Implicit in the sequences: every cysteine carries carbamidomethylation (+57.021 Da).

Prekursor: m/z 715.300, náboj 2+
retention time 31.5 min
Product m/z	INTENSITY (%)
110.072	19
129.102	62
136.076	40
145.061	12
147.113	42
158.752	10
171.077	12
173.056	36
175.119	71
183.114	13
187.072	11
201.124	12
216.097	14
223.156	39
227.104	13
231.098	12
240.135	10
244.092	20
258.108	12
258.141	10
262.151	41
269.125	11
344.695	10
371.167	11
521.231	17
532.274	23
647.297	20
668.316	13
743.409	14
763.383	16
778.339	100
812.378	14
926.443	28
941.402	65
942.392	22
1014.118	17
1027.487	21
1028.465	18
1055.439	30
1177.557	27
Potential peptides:
  GSTENYMDDIER (0.99)
Molecular formula: C57H88N16O25S
Intensity explained: 37%
Backbone bonds with an ion: 7 of 11
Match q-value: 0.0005
Order taken from the database: G1-S2, T3-E4, D9-E11
Fragment matches: 778.339 (y(6)), 175.119 (y(1)), 941.402 (y(7)), 136.076 (Y immonium), 1055.439 (y(8)), 532.274 (y(4)), 647.297 (y(5)), 145.061 (b(2))

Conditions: Organism(s): Apis mellifera. Digested with trypsin. MS/MS acquired on Q Exactive.